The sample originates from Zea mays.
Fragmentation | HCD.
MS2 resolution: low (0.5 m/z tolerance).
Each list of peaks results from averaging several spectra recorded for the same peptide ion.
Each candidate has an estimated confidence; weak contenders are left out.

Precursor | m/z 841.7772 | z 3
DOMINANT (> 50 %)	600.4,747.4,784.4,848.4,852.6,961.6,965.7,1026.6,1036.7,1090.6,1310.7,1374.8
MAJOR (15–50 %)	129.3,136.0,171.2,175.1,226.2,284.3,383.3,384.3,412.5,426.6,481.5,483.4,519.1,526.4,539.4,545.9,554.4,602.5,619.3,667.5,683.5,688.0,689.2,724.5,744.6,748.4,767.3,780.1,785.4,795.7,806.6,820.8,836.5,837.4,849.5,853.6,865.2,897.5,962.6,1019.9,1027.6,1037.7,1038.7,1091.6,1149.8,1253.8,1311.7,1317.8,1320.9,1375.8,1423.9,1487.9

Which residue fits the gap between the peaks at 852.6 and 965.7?
Gap 113.1: leucine or isoleucine (L/I), residue mass 113.1.

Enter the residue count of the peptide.
It has 25 residues.

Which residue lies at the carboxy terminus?
That is arginine (R).

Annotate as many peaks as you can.
175.1 [y1], 383.3 [y3], 600.4 [y5], 747.4 [y6], 848.4 [y7], 961.6 [y8], 481.5 [y8++], 1090.6 [y9], 545.9 [y9++], 602.5 [y10++], 1317.8 [y12], 1374.8 [y13], 688.0 [y13++], 1487.9 [y14], 744.6 [y14++], 780.1 [y15++], 836.5 [y16++], 865.2 [y17++], 226.2 [b2], 412.5 [b4], 483.4 [b5], 554.4 [b6], 667.5 [b7], 795.7 [b8], 852.6 [b9], 965.7 [b10], 1036.7 [b11], 519.1 [b11++], 1320.9 [b15], 526.4 [a6], 1149.8 [b12 or y23++], 748.4 [y6 M+1], 849.5 [y7 M+1], 853.6 [b9 M+1], 1037.7 [b11 M+1], 1091.6 [y9 M+1], 1375.8 [y13 M+1]

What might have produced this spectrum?
KPSVAAIQGLALGGGLELTM[Oxidation]GC[Carbamidomethyl]HAR
How sure: 0.99

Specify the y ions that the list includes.
y1, y3, y5, y6, y7, y8, y9, y10, y12, y13, y14, y15, y16 and y17.

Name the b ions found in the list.
b2, b4, b5, b6, b7, b8, b9, b10, b11 and b15.

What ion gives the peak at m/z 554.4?
m/z 554.4 is labelled b6, which refers to the first 6 residues (KPSVAA), charge 1+.